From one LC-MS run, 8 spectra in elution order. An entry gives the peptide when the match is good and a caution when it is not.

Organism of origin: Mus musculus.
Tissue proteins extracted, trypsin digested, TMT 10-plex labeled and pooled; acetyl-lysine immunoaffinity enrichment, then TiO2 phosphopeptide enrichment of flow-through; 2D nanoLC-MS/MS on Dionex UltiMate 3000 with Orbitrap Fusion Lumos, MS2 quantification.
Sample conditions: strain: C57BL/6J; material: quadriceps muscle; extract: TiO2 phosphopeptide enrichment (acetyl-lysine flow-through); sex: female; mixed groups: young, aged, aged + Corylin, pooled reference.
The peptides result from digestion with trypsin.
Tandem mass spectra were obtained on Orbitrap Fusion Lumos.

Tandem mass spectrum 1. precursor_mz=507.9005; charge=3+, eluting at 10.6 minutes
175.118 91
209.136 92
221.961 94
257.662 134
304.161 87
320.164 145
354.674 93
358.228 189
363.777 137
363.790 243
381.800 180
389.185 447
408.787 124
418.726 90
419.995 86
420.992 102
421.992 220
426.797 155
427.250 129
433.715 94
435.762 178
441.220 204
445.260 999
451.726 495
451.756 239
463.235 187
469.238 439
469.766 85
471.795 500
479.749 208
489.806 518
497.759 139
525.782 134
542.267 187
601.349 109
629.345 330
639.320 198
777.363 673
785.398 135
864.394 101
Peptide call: [TMT6plex]-QSPSSS[Phospho]PTHER
P(correct): 0.95
Alternatives: n/a
Chemical formula: C56[13C]4H98N18[15N]O25P
Observed mass: 1520.680 Da
Fragment matches:
mz,ion
175.118,y1
304.161,y2
441.220,y3
542.267,y4
639.320,y5
320.164,y5++
358.228,b1
445.260,b2
629.345,b4
354.674,y6-H3PO4++
427.250,b2-H2O
785.398,b6-H3PO4
601.349,a4

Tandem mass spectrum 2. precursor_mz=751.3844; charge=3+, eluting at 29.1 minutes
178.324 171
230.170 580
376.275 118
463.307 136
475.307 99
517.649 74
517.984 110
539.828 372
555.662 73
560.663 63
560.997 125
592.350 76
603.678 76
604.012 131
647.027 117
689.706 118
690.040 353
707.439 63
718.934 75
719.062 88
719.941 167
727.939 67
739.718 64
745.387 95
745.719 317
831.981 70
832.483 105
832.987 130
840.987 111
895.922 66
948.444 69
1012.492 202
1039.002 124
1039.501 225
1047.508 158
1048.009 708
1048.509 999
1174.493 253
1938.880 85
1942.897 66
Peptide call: [TMT6plex]-ET[Phospho]DS[Phospho]IPATVK[TMT6plex]ESK[TMT6plex]
P(correct): 0.55
Alternatives: [TMT6plex]-ETDS[Phospho]IPAT[Phospho]VK[TMT6plex]ESK[TMT6plex] (0.20); [TMT6plex]-ET[Phospho]DSIPAT[Phospho]VK[TMT6plex]ESK[TMT6plex] (0.15)
The fragments leave the site open.
Observed mass: 2251.131 Da
Fragment matches under the best match:
mz,ion
376.275,y1
463.307,y2
592.350,y3
475.307,y4++
707.439,y9-NH3++
745.387,precursor-H2O+++
745.719,precursor-NH3+++
230.170,tag ion

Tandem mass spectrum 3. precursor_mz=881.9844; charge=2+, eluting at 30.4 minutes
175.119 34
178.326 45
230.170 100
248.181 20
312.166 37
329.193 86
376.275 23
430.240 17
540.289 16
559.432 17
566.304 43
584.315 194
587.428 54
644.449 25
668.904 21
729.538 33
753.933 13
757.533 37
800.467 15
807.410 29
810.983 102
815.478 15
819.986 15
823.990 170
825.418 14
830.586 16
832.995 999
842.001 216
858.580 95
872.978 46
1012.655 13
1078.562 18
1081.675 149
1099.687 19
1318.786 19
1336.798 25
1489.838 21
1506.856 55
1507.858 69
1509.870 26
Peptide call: [TMT6plex]-K[TMT6plex]GLTPGS[Phospho]PGTPGR
P(correct): 0.98
Alternatives: n/a
Chemical formula: C68[13C]8H130N19[15N]2O24P
Observed mass: 1761.954 Da
Fragment matches:
mz,ion
175.119,y1
329.193,y3
430.240,y4
584.315,y6
587.428,b1
644.449,b2
757.533,b3
858.580,b4
1012.655,b6
312.166,y3-NH3
566.304,y6-H2O
807.410,y9-H3PO4
1078.562,y12-H3PO4
1081.675,b7-H3PO4
1336.798,b10-H3PO4
668.904,b10-H3PO4++
559.432,a1
729.538,a3
830.586,a4
832.995,precursor-H3PO4++
872.978,precursor-H2O++
230.170,tag ion

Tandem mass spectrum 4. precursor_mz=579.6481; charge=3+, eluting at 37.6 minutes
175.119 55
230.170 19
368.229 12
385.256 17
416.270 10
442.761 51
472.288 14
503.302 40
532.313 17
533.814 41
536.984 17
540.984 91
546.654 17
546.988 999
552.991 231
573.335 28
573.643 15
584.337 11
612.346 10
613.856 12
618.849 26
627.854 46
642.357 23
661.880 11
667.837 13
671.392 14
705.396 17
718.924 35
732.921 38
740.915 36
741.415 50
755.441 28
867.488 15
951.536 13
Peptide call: [TMT6plex]-SVSPAGRIS[Phospho]TSPIR
P(correct): 0.99
Alternatives: n/a
Chemical formula: C68[13C]4H127N21[15N]O25P
Observed mass: 1735.922 Da
Fragment matches:
mz,ion
175.119,y1
385.256,y3
472.288,y4
573.335,y5
416.270,b2
503.302,b3
671.392,b5
442.761,b7++
368.229,y3-NH3
642.357,y6-H3PO4
755.441,y7-H3PO4
612.346,y12-H3PO4++
661.880,y13-H3PO4++
867.488,b7-NH3
533.814,b9-H3PO4++
584.337,b10-H3PO4++
627.854,b11-H3PO4++
667.837,b11-H2O++
732.921,b13-H3PO4++
546.988,precursor-H3PO4+++
573.643,precursor-H2O+++
230.170,tag ion

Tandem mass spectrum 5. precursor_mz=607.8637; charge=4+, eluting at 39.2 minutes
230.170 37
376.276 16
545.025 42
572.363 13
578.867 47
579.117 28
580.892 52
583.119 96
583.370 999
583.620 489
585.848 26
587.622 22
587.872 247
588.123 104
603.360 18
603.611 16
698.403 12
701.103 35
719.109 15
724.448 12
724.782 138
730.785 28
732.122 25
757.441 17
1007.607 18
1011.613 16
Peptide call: [TMT6plex]-GTIQS[Phospho]K[TMT6plex]DAGK[TMT6plex]VTVK[TMT6plex]
P(correct): 0.40
Alternatives: [TMT6plex]-GT[Phospho]IQSK[TMT6plex]DAGK[TMT6plex]VTVK[TMT6plex] (0.20)
The fragments leave the site open.
Observed mass: 2427.426 Da
Fragment matches under the best match:
mz,ion
376.276,y1
580.892,y7++
545.025,y9+++
698.403,b5-H3PO4
585.848,b7-H3PO4++
583.370,precursor-H3PO4++++
603.360,precursor-H2O++++
603.611,precursor-NH3++++
230.170,tag ion
583.620,precursor-H3PO4++++ isotope

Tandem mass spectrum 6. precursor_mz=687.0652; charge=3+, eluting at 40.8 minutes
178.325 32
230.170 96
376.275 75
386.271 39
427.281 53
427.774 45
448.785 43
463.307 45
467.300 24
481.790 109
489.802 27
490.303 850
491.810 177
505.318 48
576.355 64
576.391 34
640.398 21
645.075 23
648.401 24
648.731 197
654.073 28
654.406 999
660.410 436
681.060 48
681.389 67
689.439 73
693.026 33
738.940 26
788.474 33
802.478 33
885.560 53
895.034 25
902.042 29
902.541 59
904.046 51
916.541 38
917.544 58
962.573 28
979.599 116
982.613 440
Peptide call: [TMT6plex]-RVPSART[Phospho]PPVLAEK[TMT6plex]
P(correct): 0.98
Alternatives: n/a
Chemical formula: C83[13C]8H158N23[15N]2O26P
Observed mass: 2058.174 Da
Fragment matches:
mz,ion
376.275,y1
505.318,y2
576.355,y3
689.439,y4
885.560,y6
982.613,y7
491.810,y7++
386.271,b1
448.785,b6++
738.940,y12-H3PO4++
788.474,y13-H3PO4++
979.599,b7-H3PO4
490.303,b7-H3PO4++
654.406,precursor-H3PO4+++
681.060,precursor-H2O+++
681.389,precursor-NH3+++
230.170,tag ion

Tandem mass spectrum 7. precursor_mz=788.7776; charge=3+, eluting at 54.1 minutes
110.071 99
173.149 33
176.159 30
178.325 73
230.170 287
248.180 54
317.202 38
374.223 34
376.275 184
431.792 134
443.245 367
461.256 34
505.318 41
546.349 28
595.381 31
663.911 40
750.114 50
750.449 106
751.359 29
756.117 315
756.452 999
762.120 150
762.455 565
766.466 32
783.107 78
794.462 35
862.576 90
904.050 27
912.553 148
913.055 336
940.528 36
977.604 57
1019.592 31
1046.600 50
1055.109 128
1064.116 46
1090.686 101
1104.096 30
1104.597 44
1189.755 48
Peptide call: [TMT6plex]-SGS[Phospho]PLLSSHVLDK[TMT6plex]EK[TMT6plex]
P(correct): 0.99
Alternatives: n/a
Chemical formula: C93[13C]12H178N22[15N]3O33P
Observed mass: 2363.311 Da
Fragment matches:
mz,ion
376.275,y1
505.318,y2
862.576,y3
431.792,y3++
977.604,y4
1090.686,y5
1189.755,y6
595.381,y6++
663.911,y7++
912.553,y12++
317.202,b1
374.223,b2
751.359,b5
443.245,b3-H3PO4
766.466,b6-H3PO4
940.528,b8-H3PO4
756.117,precursor-H3PO4+++
783.107,precursor-NH3+++
110.071,imm(H)
230.170,tag ion

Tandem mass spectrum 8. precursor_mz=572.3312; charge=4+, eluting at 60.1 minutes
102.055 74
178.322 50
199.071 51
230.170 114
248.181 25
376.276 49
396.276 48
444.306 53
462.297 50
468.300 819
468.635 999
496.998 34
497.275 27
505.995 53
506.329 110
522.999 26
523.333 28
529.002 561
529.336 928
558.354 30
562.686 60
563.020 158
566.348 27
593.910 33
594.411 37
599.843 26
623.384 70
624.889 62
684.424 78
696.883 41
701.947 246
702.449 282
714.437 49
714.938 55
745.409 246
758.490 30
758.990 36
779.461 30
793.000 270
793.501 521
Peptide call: [TMT6plex]-VQNLLPGHEYQFRVK[TMT6plex]
P(correct): 0.90
Alternatives: n/a
Chemical formula: C100[13C]8H170N26[15N]2O26
Observed mass: 2285.296 Da
Fragment matches:
mz,ion
376.276,y1
599.843,y7++
696.883,y9++
745.409,y10++
497.275,y10+++
684.424,b4
102.055,imm(E)
230.170,tag ion